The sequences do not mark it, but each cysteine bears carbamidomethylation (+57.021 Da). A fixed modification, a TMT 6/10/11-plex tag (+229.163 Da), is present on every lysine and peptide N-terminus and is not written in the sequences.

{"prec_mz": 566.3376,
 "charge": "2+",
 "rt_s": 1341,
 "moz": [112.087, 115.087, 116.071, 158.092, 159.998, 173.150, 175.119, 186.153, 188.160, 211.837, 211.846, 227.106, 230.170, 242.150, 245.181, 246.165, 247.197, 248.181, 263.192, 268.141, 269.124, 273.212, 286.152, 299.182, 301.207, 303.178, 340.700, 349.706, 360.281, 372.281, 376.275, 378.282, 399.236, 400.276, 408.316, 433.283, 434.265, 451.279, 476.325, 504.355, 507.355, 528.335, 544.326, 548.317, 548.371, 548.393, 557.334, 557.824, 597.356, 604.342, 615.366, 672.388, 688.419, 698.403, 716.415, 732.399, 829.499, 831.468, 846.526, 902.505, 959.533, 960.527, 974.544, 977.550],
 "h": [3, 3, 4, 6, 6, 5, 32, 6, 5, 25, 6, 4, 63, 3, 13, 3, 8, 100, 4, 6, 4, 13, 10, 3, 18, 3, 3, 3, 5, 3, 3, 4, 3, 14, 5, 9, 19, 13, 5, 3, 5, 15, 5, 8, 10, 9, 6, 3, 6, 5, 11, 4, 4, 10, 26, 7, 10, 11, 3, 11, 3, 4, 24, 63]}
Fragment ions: 175.119 is y1 | 303.178 is y2 | 604.342 is y5 | 732.399 is y6 | 831.468 is y7 | 301.207 is b1 | 400.276 is b2 | 528.335 is b3 | 615.366 is b4 | 716.415 is b5 | 829.499 is b6 | 158.092 is y1-NH3 | 286.152 is y2-NH3 | 399.236 is y3-NH3 | 597.356 is b4-H2O | 698.403 is b5-H2O | 273.212 is a1 | 372.281 is a2 | 688.419 is a5 | 557.334 is parent-H2O++ | 557.824 is parent-NH3++ | 112.087 is R-NH3 immonium | 230.170 is whole tag
Peptide: AVQSTLQR
P(correct): 0.99
Molecular formula: C45[13C]4H87N14[15N]O15
Precursor mass error: -0.4 ppm
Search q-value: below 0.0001
From protein: ATP synthase subunit beta (atpD, Q31KS4)
Residues whose order the peaks leave open: none

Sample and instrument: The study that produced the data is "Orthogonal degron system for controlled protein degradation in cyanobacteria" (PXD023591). The sample originates from Synechococcus elongatus PCC 7942 = FACHB-805. Sample details: strain: PCC 7942; method: TMT labelling, nanoLC-MS/MS Q Exactive HF-X, HCD DDA; mixed conditions: uninduced, 2 h induced, 4 h induced degron system (3 replicates each). Proteins were cut into peptides with trypsin.